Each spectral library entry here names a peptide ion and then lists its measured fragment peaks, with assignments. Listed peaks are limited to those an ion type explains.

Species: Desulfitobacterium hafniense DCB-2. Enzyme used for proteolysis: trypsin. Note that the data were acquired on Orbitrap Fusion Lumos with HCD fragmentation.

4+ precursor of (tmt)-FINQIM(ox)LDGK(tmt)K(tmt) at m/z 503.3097
<pre>
- 101.071 <86> = Q immonium
- 230.171 <442> = intact tag
- 349.246 <134> = a(1)+
- 376.278 <135> = y(1)+
- 377.241 <689> = b(1)+
- 395.784 <665> = y(3)++
- 453.298 <405> = y(4)++
- 462.331 <101> = a(2)+
- 490.326 <570> = b(2)+
- 509.840 <539> = y(5)++
- 551.359 <999> = y(6)-CH4SO++
- 576.375 <87> = a(3)+
- 583.358 <337> = y(6)++
- 604.369 <795> = b(3)+
- 607.901 <139> = y(7)-CH4SO++
- 639.901 <34> = y(7)++
- 704.433 <223> = a(4)+
- 715.402 <132> = b(4)-NH3+
- 732.428 <719> = b(4)+
- 845.513 <72> = b(5)+
</pre>
Probability: 0.99

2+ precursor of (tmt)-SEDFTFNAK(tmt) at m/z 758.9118
<pre>
- 120.082 <87> = F immonium
- 230.172 <999> = intact tag
- 289.210 <94> = a(1)+
- 317.205 <156> = b(1)+
- 376.279 <213> = y(1)+
- 418.253 <96> = a(2)+
- 446.249 <114> = b(2)+
- 447.316 <129> = y(2)+
- 544.333 <31> = y(3)-NH3+
- 561.276 <557> = b(3)+
- 561.360 <118> = y(3)+
- 680.351 <53> = a(4)+
- 708.345 <132> = b(4)+
- 708.429 <85> = y(4)+
- 781.397 <55> = a(5)+
- 791.382 <54> = b(5)-H2O+
- 809.393 <123> = b(5)+
- 809.478 <37> = y(5)+
- 810.396 <128> = b(5)+ M+1
- 928.466 <35> = a(6)+
- 938.453 <32> = b(6)-H2O+
- 939.453 <36> = b(6)-H2O+ M+1
- 956.464 <45> = b(6)+
- 956.546 <39> = y(6)+
- 1070.507 <52> = b(7)+
</pre>
Probability: 0.99